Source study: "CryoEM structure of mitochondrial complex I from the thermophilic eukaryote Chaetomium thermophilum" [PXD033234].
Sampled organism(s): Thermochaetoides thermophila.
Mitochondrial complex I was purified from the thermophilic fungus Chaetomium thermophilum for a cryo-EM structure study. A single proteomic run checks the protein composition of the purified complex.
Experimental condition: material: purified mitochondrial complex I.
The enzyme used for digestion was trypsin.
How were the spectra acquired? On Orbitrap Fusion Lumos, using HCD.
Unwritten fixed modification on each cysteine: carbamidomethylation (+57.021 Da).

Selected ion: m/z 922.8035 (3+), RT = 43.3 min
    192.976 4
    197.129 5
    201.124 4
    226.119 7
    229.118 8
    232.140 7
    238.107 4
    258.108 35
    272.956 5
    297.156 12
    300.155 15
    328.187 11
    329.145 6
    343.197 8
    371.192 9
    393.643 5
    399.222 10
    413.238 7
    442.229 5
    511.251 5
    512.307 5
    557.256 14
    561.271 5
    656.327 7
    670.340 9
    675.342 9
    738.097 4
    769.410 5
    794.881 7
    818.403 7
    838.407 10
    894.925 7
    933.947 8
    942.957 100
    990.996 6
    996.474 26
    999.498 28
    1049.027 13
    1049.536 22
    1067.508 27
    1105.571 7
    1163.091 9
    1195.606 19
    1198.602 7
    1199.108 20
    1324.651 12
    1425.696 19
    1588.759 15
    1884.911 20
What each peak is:
ion	m/z
y2 +GR	232.140
y6	675.342
y7 +Y	838.407
y9 +GT	996.474
y10 +A	1067.508
y11 +K	1195.606
y12 +E	1324.651
y13 +T	1425.696
y14 +Y	1588.759
y14++	794.881
y18	1884.911
y18++	942.957
y19++ +L	999.498
y20++ +V	1049.027
y21++ +I	1105.571
y22++ +D	1163.091
y23++ +A	1198.602
b3 +GAE	258.108
b4 +I	371.192
b5 +A	442.229
b6 +D	557.256
b7 +I	670.340
b8 +V	769.410
y18-H2O++	933.947
a4	343.197
DI-CO internal	201.124
PGA internal	226.119
DI internal	229.118
PGAA internal	297.156
IAD internal	300.155
DIV internal	328.187
ADIV internal	399.222
IADI internal	413.238
y20++ isotope	1049.536
ID: GAEIADIVLPGAAYTEKAGTYVNTEGR (confidence 99%)
Calculated mass: 2765.3872 Da
Error: +0.5 ppm
Share of listed intensity explained: 85%
Backbone bonds with an ion: 16 of 26
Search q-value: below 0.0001
Organism: Chaetomium thermophilum
Residues whose order the peaks leave open: G1-E3, P10-A13, G19-T20, V22-E25, G26-R27